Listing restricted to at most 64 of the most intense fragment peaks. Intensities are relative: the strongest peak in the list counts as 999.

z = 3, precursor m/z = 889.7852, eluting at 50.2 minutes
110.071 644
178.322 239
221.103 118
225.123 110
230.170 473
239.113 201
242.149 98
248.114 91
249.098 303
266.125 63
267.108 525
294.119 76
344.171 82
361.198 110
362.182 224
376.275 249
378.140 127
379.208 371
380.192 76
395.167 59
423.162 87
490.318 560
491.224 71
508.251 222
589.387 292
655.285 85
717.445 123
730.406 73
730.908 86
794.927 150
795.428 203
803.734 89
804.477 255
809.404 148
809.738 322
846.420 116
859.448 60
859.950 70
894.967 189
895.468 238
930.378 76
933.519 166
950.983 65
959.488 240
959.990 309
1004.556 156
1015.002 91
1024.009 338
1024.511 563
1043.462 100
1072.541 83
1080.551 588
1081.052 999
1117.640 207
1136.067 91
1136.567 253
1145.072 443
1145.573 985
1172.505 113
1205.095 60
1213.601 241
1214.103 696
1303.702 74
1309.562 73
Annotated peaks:
376.28  y(1) +K(+229.16)
490.32  y(2) +N
589.39  y(3) +V
717.45  y(4) +Q
804.48  y(5) +S
933.52  y(6) +E
1004.56  y(7) +A
1117.64  y(8) +I
1303.70  y(10) +AD
730.41  y(11)++ +R
794.93  y(12)++ +E
859.45  y(13)++ +E
894.97  y(14)++ +A
959.49  y(15)++ +E
1024.01  y(16)++ +E
1080.55  y(17)++ +L
1145.07  y(18)++ +E
1213.60  y(19)++ +H
809.40  y(19)+++
242.15  b(2) +IQ
379.21  b(3) +H
508.25  b(4) +E
950.98  y(15)-NH3++
1015.00  y(16)-H2O++
1136.07  y(18)-H2O++
1136.57  y(18)-NH3++
1205.10  y(19)-NH3++
225.12  b(2)-NH3
361.20  b(3)-H2O
362.18  b(3)-NH3
491.22  b(4)-NH3
239.11  int(HE-CO)
249.10  int(HE-H2O)
266.13  int(QH)
267.11  int(HE)
380.19  int(HEL)
395.17  int(QHE)
110.07  imm(H)
230.17  cleaved tag
730.91  y(11)++ 13C
795.43  y(12)++ 13C
809.74  y(19)+++ 13C
859.95  y(13)++ 13C
895.47  y(14)++ 13C
959.99  y(15)++ 13C
1024.51  y(16)++ 13C
1081.05  y(17)++ 13C
1145.57  y(18)++ 13C
Candidates:
* IQHELEEAEERADIAESQVNK(+229.16) (confidence 50%)
* LQHELEEAEERADIAESQVNK(+229.16) (confidence 50%)
Leucine and isoleucine cannot be told apart here.

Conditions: Organism: Mus musculus. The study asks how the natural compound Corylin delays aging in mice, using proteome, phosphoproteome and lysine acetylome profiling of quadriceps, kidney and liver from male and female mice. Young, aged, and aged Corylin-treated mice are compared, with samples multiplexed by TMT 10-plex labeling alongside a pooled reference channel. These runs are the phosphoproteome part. The sample was digested using trypsin. The peptides were measured on Orbitrap Fusion Lumos.